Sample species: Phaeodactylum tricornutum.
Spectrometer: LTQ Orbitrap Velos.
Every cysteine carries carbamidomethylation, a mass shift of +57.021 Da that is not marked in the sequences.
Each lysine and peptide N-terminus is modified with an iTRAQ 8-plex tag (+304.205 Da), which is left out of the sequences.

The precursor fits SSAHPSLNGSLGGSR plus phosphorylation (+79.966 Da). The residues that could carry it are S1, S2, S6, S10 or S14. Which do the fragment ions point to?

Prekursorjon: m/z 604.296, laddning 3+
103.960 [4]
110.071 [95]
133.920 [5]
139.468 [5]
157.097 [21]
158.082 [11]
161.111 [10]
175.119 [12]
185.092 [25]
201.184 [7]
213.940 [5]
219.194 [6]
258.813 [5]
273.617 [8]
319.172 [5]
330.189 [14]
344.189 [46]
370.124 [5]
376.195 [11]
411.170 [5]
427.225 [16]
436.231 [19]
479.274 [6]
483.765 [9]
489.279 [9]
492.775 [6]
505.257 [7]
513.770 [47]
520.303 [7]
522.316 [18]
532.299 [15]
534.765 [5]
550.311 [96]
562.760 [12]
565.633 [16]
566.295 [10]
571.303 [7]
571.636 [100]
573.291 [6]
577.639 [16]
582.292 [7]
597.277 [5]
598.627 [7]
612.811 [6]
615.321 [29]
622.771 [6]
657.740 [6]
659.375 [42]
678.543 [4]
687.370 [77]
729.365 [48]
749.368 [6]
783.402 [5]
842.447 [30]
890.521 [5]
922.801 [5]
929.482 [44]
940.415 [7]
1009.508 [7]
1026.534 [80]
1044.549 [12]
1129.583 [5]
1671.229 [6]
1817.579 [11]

The observation of b6^2 at 436.231, b7^2 at 492.775 and y9 at 940.415 is consistent with S10 and inconsistent with S6. Judged by y3 at 319.172, y4 at 376.195 and y5 at 489.279, the fit is to S10 and not to S14. Compatible with b4^2 at 344.189, b3 at 550.311 and b4 at 687.370: S10. Not compatible: S2. Assigned site S10: SSAHPSLNGS[Phospho]LGGSR.

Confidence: secure
Fragment ions: [(110.071, "immonium H"), (157.097, "internal PS-CO"), (175.119, "y1"), (185.092, "internal PS"), (319.172, "y3"), (344.189, "b4^2"), (376.195, "y4"), (427.225, "b6-H2O^2"), (436.231, "b6^2"), (479.274, "b2"), (483.765, "b7-H2O^2"), (489.279, "y5"), (492.775, "b7^2"), (513.770, "y11-H3PO4^2"), (522.316, "a3"), (532.299, "b3-H2O"), (550.311, "b3"), (562.760, "y11^2"), (571.636, "prec-H3PO4^3"), (582.292, "y12-H3PO4^2"), (598.627, "prec-NH3^3"), (612.811, "b10-H3PO4^2"), (615.321, "y7-H3PO4"), (622.771, "y12-NH3^2"), (659.375, "a4"), (687.370, "b4"), (729.365, "y8-H3PO4"), (842.447, "y9-H3PO4"), (929.482, "y10-H3PO4"), (940.415, "y9"), (1026.534, "y11-H3PO4")]